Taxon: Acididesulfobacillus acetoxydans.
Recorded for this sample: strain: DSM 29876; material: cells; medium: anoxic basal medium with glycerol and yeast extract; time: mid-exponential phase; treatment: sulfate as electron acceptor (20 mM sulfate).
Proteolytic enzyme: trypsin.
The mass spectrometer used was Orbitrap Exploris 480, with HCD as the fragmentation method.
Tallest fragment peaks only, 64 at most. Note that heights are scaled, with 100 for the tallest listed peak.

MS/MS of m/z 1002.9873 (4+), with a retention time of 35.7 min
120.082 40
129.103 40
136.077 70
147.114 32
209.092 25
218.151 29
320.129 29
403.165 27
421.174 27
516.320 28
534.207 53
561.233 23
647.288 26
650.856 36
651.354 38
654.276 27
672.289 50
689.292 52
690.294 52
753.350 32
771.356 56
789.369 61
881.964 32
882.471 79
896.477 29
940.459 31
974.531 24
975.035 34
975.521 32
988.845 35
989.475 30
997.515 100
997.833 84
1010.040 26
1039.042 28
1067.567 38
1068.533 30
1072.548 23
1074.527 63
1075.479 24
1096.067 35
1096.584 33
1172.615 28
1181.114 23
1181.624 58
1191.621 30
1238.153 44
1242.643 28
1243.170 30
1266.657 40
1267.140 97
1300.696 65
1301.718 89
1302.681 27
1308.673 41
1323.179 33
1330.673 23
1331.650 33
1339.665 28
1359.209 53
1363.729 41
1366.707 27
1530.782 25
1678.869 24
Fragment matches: [(147.114, "y(1) +K"), (1300.696, "y(12)"), (650.856, "y(12)++"), (1530.782, "y(14) +TE"), (1010.040, "y(18)++"), (1238.153, "y(23)++"), (1266.657, "y(24)++ +G"), (1330.673, "y(25)++ +Q"), (690.294, "b(7)"), (789.369, "b(8) +V"), (129.103, "y(1)-H2O"), (672.289, "b(7)-H2O"), (771.356, "b(8)-H2O"), (561.233, "internal PDGGYA"), (120.082, "imm(F)"), (136.077, "imm(Y)"), (651.354, "y(12)++ isotope")]
Candidate: TTEEGTAVPDGGYAQGGDINGVELFTEPDSLGSPVWSKK - 60%